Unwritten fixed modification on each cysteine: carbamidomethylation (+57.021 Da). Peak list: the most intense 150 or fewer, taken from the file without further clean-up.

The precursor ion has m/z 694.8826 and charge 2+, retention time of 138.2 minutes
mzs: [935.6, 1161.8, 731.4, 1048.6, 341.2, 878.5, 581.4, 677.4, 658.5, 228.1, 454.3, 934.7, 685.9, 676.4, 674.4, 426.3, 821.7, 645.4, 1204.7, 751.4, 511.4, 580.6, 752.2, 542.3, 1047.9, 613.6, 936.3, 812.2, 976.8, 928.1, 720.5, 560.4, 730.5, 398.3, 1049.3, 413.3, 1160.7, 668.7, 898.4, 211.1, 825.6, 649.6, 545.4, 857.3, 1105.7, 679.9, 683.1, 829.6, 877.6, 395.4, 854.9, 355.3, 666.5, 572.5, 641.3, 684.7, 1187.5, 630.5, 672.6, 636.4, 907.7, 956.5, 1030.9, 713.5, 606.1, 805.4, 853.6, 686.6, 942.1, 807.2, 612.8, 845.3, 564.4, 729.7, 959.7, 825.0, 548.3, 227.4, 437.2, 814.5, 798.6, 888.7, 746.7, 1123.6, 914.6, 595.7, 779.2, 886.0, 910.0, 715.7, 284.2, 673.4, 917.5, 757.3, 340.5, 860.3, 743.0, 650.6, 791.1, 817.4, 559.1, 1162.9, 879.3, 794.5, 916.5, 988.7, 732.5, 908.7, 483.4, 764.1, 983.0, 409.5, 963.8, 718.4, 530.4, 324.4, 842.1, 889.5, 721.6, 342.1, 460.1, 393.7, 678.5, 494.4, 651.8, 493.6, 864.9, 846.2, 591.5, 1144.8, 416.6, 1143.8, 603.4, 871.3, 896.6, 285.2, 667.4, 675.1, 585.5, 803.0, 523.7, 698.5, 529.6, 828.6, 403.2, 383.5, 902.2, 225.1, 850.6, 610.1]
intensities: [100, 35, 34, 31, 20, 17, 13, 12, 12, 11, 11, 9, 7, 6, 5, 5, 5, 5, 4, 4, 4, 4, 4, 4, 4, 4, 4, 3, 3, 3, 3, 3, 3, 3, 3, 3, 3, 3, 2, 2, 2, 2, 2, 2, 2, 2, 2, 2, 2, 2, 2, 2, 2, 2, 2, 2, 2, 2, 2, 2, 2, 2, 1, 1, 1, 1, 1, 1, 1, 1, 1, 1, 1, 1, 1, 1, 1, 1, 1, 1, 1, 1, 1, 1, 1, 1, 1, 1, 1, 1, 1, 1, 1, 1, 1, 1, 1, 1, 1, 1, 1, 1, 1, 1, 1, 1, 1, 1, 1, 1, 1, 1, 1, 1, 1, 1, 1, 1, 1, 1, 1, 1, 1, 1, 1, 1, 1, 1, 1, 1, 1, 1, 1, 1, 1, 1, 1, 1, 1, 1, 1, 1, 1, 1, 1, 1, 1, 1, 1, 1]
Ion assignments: [(413.3, "y3 +EVR[+10.0083]"), (560.4, "y4 +F"), (674.4, "y5 +N"), (731.4, "y6 +G"), (878.5, "y7 +F"), (935.6, "y8 +G"), (1048.6, "y9 +I"), (1161.8, "y10 +L"), (581.4, "y10^2+"), (645.4, "y11^2+ +Q"), (228.1, "b2 +VQ"), (341.2, "b3 +L"), (454.3, "b4 +I"), (511.4, "b5 +G"), (658.5, "b6 +F"), (1105.7, "b10"), (1204.7, "b11 +V"), (542.3, "y4-H2O"), (211.1, "b2-NH3"), (426.3, "a4"), (685.9, "p-H2O^2+"), (732.5, "y6 isotope"), (1162.9, "y10 isotope")]
What it could be:
- VQLIGFGNFEVR[+10.0083]: very strong, 99%
Molecular formula: C58[13C]6H99N13[15N]4O17
Monoisotopic mass: 1387.7488 Da
Precursor error: +1.4 ppm
Bonds covered: 11 of 11
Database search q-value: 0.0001
Protein match: DNA-binding protein HU (hup, Q99U17)
Protein's organism: Staphylococcus aureus
Observed mass: 1387.751 Da
Stretches of unproven order: none

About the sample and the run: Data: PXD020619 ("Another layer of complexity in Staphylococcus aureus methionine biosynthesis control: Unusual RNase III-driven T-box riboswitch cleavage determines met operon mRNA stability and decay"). Species: Staphylococcus aureus subsp. aureus str. Newman. Proteins were cut into peptides with trypsin. Ion dissociation was performed by CID. Fragment masses are of low resolution, good to about 0.5 m/z.